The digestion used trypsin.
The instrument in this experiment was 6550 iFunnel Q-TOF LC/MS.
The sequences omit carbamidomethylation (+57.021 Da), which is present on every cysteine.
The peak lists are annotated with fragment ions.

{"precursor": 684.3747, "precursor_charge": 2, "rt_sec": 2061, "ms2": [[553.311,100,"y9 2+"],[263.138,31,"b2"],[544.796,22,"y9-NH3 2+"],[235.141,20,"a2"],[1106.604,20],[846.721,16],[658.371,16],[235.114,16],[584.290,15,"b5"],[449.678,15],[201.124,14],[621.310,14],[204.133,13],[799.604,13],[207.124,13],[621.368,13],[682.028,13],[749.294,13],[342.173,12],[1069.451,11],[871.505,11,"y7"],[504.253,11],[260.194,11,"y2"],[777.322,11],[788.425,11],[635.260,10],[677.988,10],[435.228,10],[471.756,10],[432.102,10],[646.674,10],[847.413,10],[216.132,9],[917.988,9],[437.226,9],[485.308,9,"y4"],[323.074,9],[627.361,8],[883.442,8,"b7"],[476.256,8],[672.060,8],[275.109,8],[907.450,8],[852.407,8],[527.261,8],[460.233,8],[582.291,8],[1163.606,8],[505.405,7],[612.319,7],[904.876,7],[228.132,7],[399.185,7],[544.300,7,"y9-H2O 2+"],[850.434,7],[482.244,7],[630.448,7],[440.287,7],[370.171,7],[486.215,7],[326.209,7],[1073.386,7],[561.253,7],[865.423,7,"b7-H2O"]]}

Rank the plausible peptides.
1) YVPHSLWPQIK (95%)

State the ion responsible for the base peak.
The ion y9 2+ accounts for m/z 553.311: the last 9 residues (PHSLWPQIK), charge 2+.

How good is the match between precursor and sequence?
Calculated m/z 684.3772 implies an error of -3.6 ppm.